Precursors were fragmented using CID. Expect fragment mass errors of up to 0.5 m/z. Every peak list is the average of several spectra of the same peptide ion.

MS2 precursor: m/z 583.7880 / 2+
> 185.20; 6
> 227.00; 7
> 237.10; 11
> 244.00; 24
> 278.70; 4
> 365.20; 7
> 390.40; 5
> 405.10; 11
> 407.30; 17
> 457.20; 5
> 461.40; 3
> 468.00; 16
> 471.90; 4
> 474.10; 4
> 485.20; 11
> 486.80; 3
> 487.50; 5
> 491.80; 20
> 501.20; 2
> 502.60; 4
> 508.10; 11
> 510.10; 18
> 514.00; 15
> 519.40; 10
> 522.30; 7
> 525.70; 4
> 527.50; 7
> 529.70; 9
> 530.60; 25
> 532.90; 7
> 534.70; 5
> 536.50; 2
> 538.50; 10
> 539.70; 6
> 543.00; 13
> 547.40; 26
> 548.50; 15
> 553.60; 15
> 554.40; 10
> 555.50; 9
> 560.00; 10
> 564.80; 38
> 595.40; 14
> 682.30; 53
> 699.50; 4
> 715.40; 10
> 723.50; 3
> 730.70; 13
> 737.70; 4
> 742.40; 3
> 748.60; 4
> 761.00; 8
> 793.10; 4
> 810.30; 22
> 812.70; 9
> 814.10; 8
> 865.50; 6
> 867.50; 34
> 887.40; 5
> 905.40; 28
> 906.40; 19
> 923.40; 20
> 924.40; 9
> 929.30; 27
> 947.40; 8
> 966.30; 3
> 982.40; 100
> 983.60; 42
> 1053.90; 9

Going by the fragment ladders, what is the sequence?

Neutral mass 1165.561 Da (precursor m/z 583.7880, 2+).

y series read C-terminus first; origin at water plus a proton (19.018):
y2 244.00: +224.98 = a gap that fits K/Q + P (order open)
y3 407.30: +163.30 = Y
y4 508.10: +100.80 = T
y5 595.40: +87.30 = S
y6 682.30: +86.90 = S
y7 810.30: +128.00 = K/Q
y8 867.50: +57.20 = G
y9 982.40: +114.90 = D
What is left from the last y ion to MH+: 184.17 = a gap that fits A + L/I, or P + S (order open)

The b series is read from the N-terminus and starts from a proton (1.007):
b2 185.20: +184.19 = a gap that fits A + L/I, or P + S (order open)
b ion 485.20: +300.00 = a gap that fits H + Y, or N + W (order open)
b ion 923.40: +438.20 = an unassigned stretch
The gap from the last b ion to the whole peptide (MH+, less water) is 225.16, which corresponds to a gap that fits K/Q + P (order open)

Result: (184.19 Da)DG(K/Q)SSTY(224.98 Da), incomplete where a mass is shown.

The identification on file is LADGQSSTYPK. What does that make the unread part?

184.19 = LA (calculated 184.121)
224.98 = PK (calculated 225.148)
The whole peptide comes to 1165.562 Da, against 1165.561 measured.

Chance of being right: 99%
Peak assignments: 185.20 (b2) | 244.00 (y2) | 407.30 (y3) | 457.20 (a5) | 485.20 (b5) | 491.80 (y9++) | 508.10 (y4) | 595.40 (y5) | 682.30 (y6) | 742.40 (b8-H2O) | 810.30 (y7) | 867.50 (y8) | 905.40 (b9-H2O) | 923.40 (b9) | 924.40 (b9 isotope) | 982.40 (y9) | 983.60 (y9 isotope)